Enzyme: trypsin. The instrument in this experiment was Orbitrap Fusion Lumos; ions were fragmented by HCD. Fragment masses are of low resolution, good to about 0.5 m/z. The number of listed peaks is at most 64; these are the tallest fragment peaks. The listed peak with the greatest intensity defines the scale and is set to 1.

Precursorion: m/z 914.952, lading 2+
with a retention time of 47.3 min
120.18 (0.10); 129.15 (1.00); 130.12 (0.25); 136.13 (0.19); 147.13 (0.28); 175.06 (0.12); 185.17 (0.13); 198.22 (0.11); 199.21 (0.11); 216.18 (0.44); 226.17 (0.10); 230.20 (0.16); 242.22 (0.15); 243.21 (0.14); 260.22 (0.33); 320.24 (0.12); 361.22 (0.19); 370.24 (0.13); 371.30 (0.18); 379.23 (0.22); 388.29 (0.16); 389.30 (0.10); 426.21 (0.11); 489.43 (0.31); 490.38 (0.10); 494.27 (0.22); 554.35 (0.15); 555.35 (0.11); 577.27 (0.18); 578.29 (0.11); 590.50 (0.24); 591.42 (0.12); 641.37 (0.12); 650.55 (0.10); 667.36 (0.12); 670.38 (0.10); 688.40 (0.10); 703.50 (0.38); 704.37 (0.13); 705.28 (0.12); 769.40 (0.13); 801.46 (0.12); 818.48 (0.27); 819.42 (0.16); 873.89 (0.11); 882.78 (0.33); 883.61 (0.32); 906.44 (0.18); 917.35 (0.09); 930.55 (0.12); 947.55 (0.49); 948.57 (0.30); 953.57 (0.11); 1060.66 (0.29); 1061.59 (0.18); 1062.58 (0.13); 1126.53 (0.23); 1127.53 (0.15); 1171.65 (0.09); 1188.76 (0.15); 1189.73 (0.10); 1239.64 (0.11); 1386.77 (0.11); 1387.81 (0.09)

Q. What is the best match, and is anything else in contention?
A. {"SKYDM(ox)QIEDLTTQLK": 0.99}

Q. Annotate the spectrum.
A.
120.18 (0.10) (n/a); 129.15 (1.00) (y1-H2O); 130.12 (0.25) (n/a); 136.13 (0.19) (imm(Y)); 147.13 (0.28) (y1); 175.06 (0.12) (n/a); 185.17 (0.13) (n/a); 198.22 (0.11) (b2-H2O); 199.21 (0.11) (n/a); 216.18 (0.44) (b2); 226.17 (0.10) (n/a); 230.20 (0.16) (n/a); 242.22 (0.15) (y2-H2O); 243.21 (0.14) (n/a); 260.22 (0.33) (y2); 320.24 (0.12) (n/a); 361.22 (0.19) (b3-H2O); 370.24 (0.13) (y3-H2O); 371.30 (0.18) (y3-NH3); 379.23 (0.22) (b3); 388.29 (0.16) (y3); 389.30 (0.10) (n/a); 426.21 (0.11) (n/a); 489.43 (0.31) (y4); 490.38 (0.10) (y4 isotope); 494.27 (0.22) (b4); 554.35 (0.15) (n/a); 555.35 (0.11) (n/a); 577.27 (0.18) (n/a); 578.29 (0.11) (n/a); 590.50 (0.24) (y5); 591.42 (0.12) (y5 isotope); 641.37 (0.12) (b5); 650.55 (0.10) (n/a); 667.36 (0.12) (n/a); 670.38 (0.10) (n/a); 688.40 (0.10) (n/a); 703.50 (0.38) (y6); 704.37 (0.13) (y6 isotope); 705.28 (0.12) (n/a); 769.40 (0.13) (b6); 801.46 (0.12) (y7-NH3); 818.48 (0.27) (y7); 819.42 (0.16) (y7 isotope); 873.89 (0.11) (n/a); 882.78 (0.33) (n/a); 883.61 (0.32) (n/a); 906.44 (0.18) (n/a); 917.35 (0.09) (n/a); 930.55 (0.12) (y8-NH3); 947.55 (0.49) (y8); 948.57 (0.30) (y8 isotope); 953.57 (0.11) (n/a); 1060.66 (0.29) (y9); 1061.59 (0.18) (y9 isotope); 1062.58 (0.13) (n/a); 1126.53 (0.23) (b9); 1127.53 (0.15) (b9 isotope); 1171.65 (0.09) (y10-NH3); 1188.76 (0.15) (y10); 1189.73 (0.10) (y10 isotope); 1239.64 (0.11) (b10); 1386.77 (0.11) (n/a); 1387.81 (0.09) (n/a)

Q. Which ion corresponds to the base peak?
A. The ion y1-H2O gives the peak at m/z 129.15; it corresponds to the last residue (K), charge 1+ after loss of water.